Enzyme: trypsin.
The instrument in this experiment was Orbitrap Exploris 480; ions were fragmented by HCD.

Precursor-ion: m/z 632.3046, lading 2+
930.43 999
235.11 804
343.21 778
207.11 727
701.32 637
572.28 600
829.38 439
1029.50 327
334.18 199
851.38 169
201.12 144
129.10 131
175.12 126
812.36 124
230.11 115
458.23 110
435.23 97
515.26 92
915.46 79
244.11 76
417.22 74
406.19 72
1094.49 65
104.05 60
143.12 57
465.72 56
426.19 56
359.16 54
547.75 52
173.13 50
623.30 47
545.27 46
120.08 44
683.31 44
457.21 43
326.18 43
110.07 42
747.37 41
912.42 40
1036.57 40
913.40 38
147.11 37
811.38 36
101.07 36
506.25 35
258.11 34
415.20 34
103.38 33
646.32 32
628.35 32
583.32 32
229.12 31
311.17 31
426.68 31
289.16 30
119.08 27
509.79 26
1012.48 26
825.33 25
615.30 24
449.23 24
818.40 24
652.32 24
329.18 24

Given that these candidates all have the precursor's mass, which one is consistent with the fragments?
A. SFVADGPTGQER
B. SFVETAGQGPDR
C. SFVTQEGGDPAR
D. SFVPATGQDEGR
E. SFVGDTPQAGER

C - SFVTQEGGDPAR.

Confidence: secure
Assignments:
m/z 101.07: immonium Q
m/z 120.08: immonium F
m/z 173.13: internal-VT-CO
m/z 175.12: y1
m/z 201.12: internal-VT
m/z 207.11: a2
m/z 230.11: internal-TQ
m/z 235.11: b2
m/z 258.11: internal-QE
m/z 311.17: internal-VTQ-H2O
m/z 326.18: y3-NH3
m/z 329.18: internal-VTQ
m/z 334.18: b3
m/z 343.21: y3
m/z 359.16: internal-TQE
m/z 406.19: y8-H2O 2+
m/z 415.20: y8 2+
m/z 417.22: b4-H2O
m/z 435.23: b4
m/z 457.21: y9-NH3 2+
m/z 458.23: y4
m/z 465.72: y9 2+
m/z 506.25: y10-H2O 2+
m/z 515.26: y5
m/z 545.27: b5-H2O
m/z 572.28: y6
m/z 623.30: parent-H2O 2+
m/z 683.31: y7-H2O
m/z 701.32: y7
m/z 811.38: y8-H2O
m/z 812.36: y8-NH3
m/z 829.38: y8
m/z 912.42: y9-H2O
m/z 913.40: y9-NH3
m/z 930.43: y9
m/z 1012.48: y10-NH3
m/z 1029.50: y10